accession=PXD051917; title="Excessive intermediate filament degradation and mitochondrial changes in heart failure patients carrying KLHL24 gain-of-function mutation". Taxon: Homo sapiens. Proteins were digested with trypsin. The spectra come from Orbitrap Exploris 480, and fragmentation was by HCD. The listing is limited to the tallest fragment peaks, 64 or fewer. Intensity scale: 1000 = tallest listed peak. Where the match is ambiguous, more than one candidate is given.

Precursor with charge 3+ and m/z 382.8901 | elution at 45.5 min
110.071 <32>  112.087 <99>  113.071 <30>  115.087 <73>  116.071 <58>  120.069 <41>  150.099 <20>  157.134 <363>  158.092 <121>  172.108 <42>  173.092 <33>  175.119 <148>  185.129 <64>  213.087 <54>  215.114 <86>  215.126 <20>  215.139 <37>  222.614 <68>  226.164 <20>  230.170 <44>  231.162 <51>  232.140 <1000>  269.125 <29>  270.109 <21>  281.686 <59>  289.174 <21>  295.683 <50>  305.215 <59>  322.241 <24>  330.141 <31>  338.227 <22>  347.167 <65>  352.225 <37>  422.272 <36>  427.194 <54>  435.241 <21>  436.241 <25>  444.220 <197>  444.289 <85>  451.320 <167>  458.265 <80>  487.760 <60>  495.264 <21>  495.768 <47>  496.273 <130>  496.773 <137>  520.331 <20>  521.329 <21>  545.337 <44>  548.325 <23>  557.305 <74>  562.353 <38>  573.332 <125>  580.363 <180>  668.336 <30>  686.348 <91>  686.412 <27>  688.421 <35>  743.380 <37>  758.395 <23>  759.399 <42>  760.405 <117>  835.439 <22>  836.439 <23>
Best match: [TMTpro]-RELPDGR
Match confidence: 0.99
Also possible: none found
Elemental formula: C42[13C]7H84N14[15N]2O15
Calculated monoisotopic mass: 1145.6478 Da
Error: +0.6 ppm
Explained intensity: 52%
Species: Homo sapiens
Assignments: 175.119 y1, 232.140 y2, 347.167 y3, 444.220 y4, 222.614 y4^2+, 557.305 y5, 686.348 y6, 231.162 b1^2+, 295.683 b2^2+, 352.225 b3^2+, 458.265 b5^2+, 158.092 y1-NH3, 215.114 y2-NH3, 330.141 y3-NH3, 427.194 y4-NH3, 668.336 y6-H2O, 573.332 b2-NH3, 686.412 b3-NH3, 213.087 internal-PD, 270.109 internal-PDG, 112.087 imm(R-NH3), 305.215 intact tag